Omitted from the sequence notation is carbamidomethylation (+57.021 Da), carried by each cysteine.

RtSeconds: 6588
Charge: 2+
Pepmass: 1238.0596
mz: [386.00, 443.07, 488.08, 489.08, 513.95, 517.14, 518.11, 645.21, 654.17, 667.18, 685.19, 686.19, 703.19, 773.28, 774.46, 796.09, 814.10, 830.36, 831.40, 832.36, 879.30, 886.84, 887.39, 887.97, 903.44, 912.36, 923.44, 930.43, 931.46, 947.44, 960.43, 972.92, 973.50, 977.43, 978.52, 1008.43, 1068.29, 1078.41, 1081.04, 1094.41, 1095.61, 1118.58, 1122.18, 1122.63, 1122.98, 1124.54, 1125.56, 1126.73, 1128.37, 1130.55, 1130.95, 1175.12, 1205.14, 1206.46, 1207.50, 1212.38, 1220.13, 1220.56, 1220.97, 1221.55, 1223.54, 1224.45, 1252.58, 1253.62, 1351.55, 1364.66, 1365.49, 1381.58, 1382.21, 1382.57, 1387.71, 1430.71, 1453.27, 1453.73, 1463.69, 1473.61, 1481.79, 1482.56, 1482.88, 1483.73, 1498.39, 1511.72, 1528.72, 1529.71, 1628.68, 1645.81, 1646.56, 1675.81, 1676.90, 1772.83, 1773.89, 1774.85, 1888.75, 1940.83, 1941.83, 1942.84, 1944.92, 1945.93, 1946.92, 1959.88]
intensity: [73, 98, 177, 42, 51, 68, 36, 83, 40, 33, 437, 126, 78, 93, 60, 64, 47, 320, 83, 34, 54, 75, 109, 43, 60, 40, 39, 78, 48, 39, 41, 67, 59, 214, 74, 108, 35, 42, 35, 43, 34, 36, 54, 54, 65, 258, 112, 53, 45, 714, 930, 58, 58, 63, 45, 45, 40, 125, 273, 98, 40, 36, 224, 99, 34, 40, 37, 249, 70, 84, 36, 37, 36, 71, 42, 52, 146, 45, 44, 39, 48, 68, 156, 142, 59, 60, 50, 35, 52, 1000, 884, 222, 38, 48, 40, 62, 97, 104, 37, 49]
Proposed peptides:
#1 QSPFAGDPFFEQFFGQQMPNR (secure)
Modifications: none; Molecular formula: C114H155N29O32S; Monoisotopic mass: 2474.1114 Da; Share of listed intensity explained: 62%; Backbone bonds with an ion: 14 of 20; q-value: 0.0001
Peak annotations: b4-NH3 at 443.07, y4 at 517.14, y5 at 645.21, b7-H2O at 685.19, b7 at 703.19, y6 at 773.28, y6 13C at 774.46, y7 at 830.36, y7 13C at 831.40, y14++ at 887.39, b9-NH3 at 930.43, b9-NH3 13C at 931.46, b9 at 947.44, y8-NH3 at 960.43, y16++ at 972.92, y8 at 977.43, y8 13C at 978.52, y17++ at 1008.43, b10 at 1094.41, b10 13C at 1095.61, y9 at 1124.54, y9 13C at 1125.56, y19++ at 1130.95, b11-NH3 at 1206.46, b11-NH3 13C at 1207.50, b11 at 1223.54, b11 13C at 1224.45, y10 at 1252.58, y10 13C at 1253.62, b12 at 1351.55, y11-NH3 at 1364.66, y11-NH3 13C at 1365.49, y11 at 1381.58, y12-NH3 at 1511.72, y12 at 1528.72, y12 13C at 1529.71, b14-NH3 at 1628.68, b14 at 1645.81, y13 at 1675.81, y14 at 1772.83, y14 13C at 1773.89, b17-H2O at 1940.83, y16 at 1944.92, y16 13C at 1945.93

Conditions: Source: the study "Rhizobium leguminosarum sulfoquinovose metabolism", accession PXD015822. Source species: Rhizobium cf. leguminosarum. Experimental condition: material: whole cell lysate; treatment: sulfoquinovose. enzyme=trypsin. The peptide ions were fragmented by CID; the mass spectrometer was LTQ Orbitrap Elite. Fragments were measured at unit resolution, so match them within 0.5 m/z.